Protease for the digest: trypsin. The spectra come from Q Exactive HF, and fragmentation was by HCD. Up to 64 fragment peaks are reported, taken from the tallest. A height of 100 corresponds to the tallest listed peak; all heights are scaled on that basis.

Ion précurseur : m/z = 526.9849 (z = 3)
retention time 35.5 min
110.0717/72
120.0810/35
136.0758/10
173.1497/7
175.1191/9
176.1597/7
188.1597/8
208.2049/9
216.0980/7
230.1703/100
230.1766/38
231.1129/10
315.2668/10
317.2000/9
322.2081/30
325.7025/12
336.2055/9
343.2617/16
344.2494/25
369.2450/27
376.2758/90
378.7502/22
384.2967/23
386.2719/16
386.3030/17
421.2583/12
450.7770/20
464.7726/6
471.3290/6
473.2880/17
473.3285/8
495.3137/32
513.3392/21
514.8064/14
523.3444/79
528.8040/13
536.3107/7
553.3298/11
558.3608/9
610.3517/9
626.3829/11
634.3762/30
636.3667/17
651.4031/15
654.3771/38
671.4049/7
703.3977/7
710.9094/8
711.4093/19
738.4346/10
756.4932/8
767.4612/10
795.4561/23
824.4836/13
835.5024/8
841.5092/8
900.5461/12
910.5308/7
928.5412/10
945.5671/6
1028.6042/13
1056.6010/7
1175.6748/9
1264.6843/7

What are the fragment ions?
376.28 [y1 +K[TMT6plex]]; 523.34 [y2 +F]; 651.40 [y3 +Q]; 738.43 [y4 +S]; 795.46 [y5 +G]; 386.27 [b1 +[TMT6plex]-R]; 671.40 [b4 +PST]; 336.21 [b4^2]; 841.51 [b6 +LG]; 421.26 [b6^2]; 928.54 [b7 +S]; 464.77 [b7^2]; 1056.60 [b8 +Q]; 528.80 [b8^2]; 634.38 [y3-NH3]; 553.33 [b3-NH3]; 654.38 [b4-NH3]; 767.46 [b5-NH3]; 824.48 [b6-NH3]; 910.53 [b7-H2O]; 900.55 [a7]; 1028.60 [a8]; 120.08 [Imm-F]; 230.17 [whole tag]

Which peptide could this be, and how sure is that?
[TMT6plex]-RPSTLGSQFK[TMT6plex] (0.99)

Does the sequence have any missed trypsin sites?
Zero.

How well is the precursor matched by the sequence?
Against the calculated m/z of 526.9838, the error is +2.1 ppm.

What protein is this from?
Unconventional myosin-VIIb (MYO7B, Q6PIF6), residues 625 to 634.

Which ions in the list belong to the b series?
b1, b4, b6, b7 and b8.